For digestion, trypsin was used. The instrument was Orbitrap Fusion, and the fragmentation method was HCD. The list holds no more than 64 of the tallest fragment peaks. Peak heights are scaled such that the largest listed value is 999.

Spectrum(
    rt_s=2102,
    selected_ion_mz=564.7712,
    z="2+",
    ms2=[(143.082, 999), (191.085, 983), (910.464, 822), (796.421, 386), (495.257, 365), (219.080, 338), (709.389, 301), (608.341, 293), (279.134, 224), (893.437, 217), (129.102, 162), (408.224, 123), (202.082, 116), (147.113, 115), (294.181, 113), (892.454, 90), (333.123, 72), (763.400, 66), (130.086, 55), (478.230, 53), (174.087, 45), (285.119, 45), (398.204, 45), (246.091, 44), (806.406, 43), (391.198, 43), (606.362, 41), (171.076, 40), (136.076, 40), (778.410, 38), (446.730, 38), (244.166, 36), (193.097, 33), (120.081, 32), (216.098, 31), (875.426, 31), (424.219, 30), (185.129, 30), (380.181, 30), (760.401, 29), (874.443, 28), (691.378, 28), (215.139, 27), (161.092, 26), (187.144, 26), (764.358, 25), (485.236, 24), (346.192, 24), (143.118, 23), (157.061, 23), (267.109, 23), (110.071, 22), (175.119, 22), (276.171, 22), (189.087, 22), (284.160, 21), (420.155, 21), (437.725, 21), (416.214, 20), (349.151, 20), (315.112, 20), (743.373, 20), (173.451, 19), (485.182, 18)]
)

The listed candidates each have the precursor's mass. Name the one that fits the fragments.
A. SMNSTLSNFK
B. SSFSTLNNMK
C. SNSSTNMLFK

Option A. The matched b and y ions number 11 for A, 1 for B and 3 for C.

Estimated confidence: very high
Ion assignments: 120.081 is imm F; 129.102 is y1-H2O; 130.086 is y1-NH3; 147.113 is y1; 161.092 is ST-CO internal; 171.076 is ST-H2O internal; 174.087 is NS-CO internal; 187.144 is TL-CO internal; 189.087 is ST internal; 191.085 is a2; 202.082 is NS internal; 215.139 is TL internal; 219.080 is b2; 246.091 is MN internal; 276.171 is y2-H2O; 294.181 is y2; 315.112 is b3-H2O; 333.123 is b3; 346.192 is y6-H2O²⁺; 349.151 is SNF internal; 391.198 is y3-NH3; 408.224 is y3; 416.214 is NSTL internal; 420.155 is b4; 446.730 is y8-H2O²⁺; 478.230 is y4-NH3; 495.257 is y4; 608.341 is y5; 691.378 is y6-H2O; 709.389 is y6; 778.410 is y7-H2O; 796.421 is y7; 892.454 is y8-H2O; 893.437 is y8-NH3; 910.464 is y8